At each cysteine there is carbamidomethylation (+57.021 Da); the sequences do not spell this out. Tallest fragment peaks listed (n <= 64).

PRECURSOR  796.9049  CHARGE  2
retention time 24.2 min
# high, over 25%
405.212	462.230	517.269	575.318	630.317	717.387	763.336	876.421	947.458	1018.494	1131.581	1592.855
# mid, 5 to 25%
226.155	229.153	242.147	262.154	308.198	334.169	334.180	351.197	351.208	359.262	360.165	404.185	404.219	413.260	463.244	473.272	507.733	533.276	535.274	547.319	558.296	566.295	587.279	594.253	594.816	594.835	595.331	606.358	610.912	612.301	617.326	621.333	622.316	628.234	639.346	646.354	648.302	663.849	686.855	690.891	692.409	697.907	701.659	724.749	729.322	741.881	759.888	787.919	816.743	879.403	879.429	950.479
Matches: {"GYLQIAALDMLDNR": "highly likely"}
Formula: C69H113N19O22S; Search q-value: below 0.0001
Ion assignments: int(LQ) (242.147); b3 (334.180); y3 (404.185); int(YLQ) (405.212); b4 (462.230); y4 (517.269); a5 (547.319); b5-NH3 (558.296); y10++ (566.295); b5 (575.318); y11++ (630.317); b6 (646.354); y5 (648.302); y12++ (686.855); b7 (717.387); y13-NH3++ (759.888); y6 (763.336); y7 (876.421); y8 (947.458); y9 (1018.494); y10 (1131.581)

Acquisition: Species of origin: Akkermansia muciniphila ATCC BAA-835. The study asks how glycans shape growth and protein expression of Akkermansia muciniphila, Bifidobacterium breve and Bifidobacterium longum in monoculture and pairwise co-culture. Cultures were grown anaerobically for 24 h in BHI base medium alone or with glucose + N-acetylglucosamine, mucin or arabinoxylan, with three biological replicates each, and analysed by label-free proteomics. Cell pellets lysed in 8 M urea, reduced, FASP alkylation and trypsin digestion, C18 ZipTip desalting; nanoElute C18 (25 cm Aurora) separation on a timsTOF Pro in positive DDA-PASEF mode; spectral counting (NSAF) quantification. The sample: strain: ATCC BAA-835; treatment: monoculture; medium: BHI base medium; material: cell pellet; time: 24 h. The sample was digested using trypsin. Measured on timsTOF Pro.